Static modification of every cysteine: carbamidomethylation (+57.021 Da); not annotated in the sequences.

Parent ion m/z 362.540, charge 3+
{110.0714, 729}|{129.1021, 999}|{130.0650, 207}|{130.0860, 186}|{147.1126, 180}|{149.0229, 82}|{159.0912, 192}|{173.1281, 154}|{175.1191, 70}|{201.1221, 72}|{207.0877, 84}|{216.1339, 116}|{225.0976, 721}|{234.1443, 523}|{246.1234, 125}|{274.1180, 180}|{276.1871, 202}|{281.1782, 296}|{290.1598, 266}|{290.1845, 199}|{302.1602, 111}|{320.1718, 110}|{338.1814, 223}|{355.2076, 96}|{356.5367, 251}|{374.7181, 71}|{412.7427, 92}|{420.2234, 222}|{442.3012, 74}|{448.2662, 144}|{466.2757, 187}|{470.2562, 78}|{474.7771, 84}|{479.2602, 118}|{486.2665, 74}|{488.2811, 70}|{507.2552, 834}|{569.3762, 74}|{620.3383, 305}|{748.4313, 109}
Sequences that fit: {"HSLKLSWSK": "99%"}
Modified residues: none
Monoisotopic mass: 1084.6029 Da
Bond coverage: 8 of 8
Species: Homo sapiens
Observed mass: 1084.598 Da
Residues whose order the peaks leave open: none
Fragment assignments:
147.1126 y1
234.1443 y2
420.2234 y3
507.2552 y4
620.3383 y5
748.4313 y6
374.7181 y6(2+)
474.7771 y8(2+)
225.0976 b2
338.1814 b3
466.2757 b4
290.1845 b5(2+)
470.2562 b8(2+)
129.1021 y1-H2O
130.0860 y1-NH3
216.1339 y2-H2O
302.1602 y5-NH3(2+)
207.0877 b2-H2O
320.1718 b3-H2O
448.2662 b4-H2O
281.1782 b5-H2O(2+)
356.5367 prec-H2O(3+)
173.1281 int(SL-CO)
201.1221 int(SL)
246.1234 int(SW-CO)
274.1180 int(SW)
442.3012 int(SLKL)
110.0714 imm H
159.0912 imm W

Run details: The sample is from Homo sapiens. Proteins were digested with trypsin. MS2 fragmentation method: HCD.